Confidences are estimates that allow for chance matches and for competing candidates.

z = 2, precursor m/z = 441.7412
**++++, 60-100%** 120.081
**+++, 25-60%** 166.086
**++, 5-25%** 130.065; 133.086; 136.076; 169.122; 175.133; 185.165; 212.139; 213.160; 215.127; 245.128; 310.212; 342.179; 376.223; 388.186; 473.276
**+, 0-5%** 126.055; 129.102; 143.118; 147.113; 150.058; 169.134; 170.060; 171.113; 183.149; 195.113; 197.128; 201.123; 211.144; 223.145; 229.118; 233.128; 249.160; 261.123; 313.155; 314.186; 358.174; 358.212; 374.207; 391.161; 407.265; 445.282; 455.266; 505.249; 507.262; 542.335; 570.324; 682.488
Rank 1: LVYPPFF, 95%
Mods: none | Calculated mass: 881.4687 Da | Share of listed intensity explained: 64% | Backbone bonds with an ion: 5 of 6 | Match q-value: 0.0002 | Species: Mus musculus | Measured neutral mass: 881.468 Da | Peptide ends: one end was not made by the enzyme
Fragment annotation:
120.08  imm(F)
166.09  y1
136.08  imm(Y)
185.17  a2
342.18  internal PPF
213.16  b2
245.13  internal PF
376.22  b3
473.28  b4
233.13  internal YP-CO
261.12  internal YP
195.11  internal PP
542.34  a5
313.16  y2
358.21  b3-H2O
507.26  y4
445.28  a4
570.32  b5
455.27  b4-H2O
358.17  internal YPP

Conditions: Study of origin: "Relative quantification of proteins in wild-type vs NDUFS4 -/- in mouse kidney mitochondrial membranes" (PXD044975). The origin of the sample is Mus musculus. Conditions of this sample: material: kidney mitochondrial membranes; genotype: wild type; health: healthy; time: age 4-5 weeks. Digestion was done with trypsin. Acquisition: HCD on Q Exactive HF.